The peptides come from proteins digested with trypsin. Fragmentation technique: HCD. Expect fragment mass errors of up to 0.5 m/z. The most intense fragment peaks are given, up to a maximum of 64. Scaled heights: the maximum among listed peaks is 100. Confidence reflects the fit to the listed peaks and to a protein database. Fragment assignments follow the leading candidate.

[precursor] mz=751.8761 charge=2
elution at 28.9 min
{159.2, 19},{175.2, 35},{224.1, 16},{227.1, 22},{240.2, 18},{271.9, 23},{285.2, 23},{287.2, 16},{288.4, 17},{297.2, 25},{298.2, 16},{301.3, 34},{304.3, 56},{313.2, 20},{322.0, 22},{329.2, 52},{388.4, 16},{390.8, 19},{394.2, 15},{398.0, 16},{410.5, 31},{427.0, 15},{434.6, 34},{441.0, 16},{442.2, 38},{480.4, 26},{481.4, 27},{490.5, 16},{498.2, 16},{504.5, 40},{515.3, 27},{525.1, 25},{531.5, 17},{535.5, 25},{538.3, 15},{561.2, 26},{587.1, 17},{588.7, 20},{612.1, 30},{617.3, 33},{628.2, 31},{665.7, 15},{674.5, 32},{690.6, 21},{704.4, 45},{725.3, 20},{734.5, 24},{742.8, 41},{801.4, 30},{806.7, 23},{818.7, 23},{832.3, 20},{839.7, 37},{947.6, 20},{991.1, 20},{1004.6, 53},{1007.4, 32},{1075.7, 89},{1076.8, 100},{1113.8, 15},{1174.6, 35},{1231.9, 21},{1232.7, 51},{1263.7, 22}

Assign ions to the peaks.
y1 (175.2) | y2 (304.3) | y4 (561.2) | y5 (690.6) | y6 (818.7) | y7 (947.6) | y8 (1004.6) | y9 (1075.7) | y10 (1174.6) | b2 (159.2) | b4 (329.2) | y2-17 (287.2) | b6-18 (481.4) | b7-18 or y9^2 (538.3) | prec-18^2 (742.8)

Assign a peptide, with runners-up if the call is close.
{"SALGVAGEQEKEER": "99%"}

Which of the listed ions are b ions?
b2 and b4.

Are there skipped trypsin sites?
The number of missed sites is 1: after K11.

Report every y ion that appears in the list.
y1, y2, y4, y5, y6, y7, y8, y9 and y10.

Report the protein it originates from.
Arginine--tRNA ligase (argS, Q9RRC4), residues 373 to 386.